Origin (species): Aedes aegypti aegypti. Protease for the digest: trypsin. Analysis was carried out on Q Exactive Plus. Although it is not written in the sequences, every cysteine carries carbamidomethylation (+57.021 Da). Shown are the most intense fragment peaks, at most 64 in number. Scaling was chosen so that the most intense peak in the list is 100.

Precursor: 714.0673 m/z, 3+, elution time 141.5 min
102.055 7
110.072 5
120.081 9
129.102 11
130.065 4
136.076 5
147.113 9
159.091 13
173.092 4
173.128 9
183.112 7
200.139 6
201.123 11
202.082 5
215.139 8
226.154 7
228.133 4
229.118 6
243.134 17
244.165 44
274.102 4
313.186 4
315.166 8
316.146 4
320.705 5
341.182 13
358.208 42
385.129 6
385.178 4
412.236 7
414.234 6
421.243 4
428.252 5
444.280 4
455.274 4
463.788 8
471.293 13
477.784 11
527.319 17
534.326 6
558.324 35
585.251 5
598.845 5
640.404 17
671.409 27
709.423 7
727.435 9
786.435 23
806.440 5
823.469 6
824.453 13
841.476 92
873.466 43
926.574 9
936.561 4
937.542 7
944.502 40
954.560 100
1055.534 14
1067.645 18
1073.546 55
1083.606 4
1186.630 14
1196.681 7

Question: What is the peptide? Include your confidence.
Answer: KGIDILSNIIEASDLSINPK
Est. probability: 0.99

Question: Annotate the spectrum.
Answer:
102.055 imm E
129.102 y1-H2O+
147.113 y1+
173.128 LS-CO internal
183.112 LS-H2O internal
200.139 NI-CO internal
201.123 LS internal
202.082 SN internal
215.139 IE-CO internal
226.154 y2-H2O+
228.133 NI internal
229.118 ID internal
243.134 IE internal
244.165 y2+
274.102 ASD internal
315.166 LSN internal
320.705 b6++
341.182 y3-NH3+
358.208 y3+
412.236 b8-H2O++
414.234 b4+
421.243 b8++
428.252 ILSN internal
471.293 y4+
477.784 b9++
527.319 b5+
534.326 b10++
558.324 y5+
598.845 b11++
640.404 b6+
671.409 y6+
709.423 b7-H2O+
727.435 b7+
786.435 y7+
823.469 b8-H2O+
824.453 b8-NH3+
841.476 b8+
873.466 y8+
937.542 b9-NH3+
944.502 y9+
954.560 b9+
1055.534 y10-H2O+
1067.645 b10+
1073.546 y10+
1186.630 y11+
1196.681 b11+

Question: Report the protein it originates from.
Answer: Tyrosinase copper-binding domain-containing protein (5574118, A0A6I8TYC1), residues 339 to 358 (not unique: other genes encoding it, 1).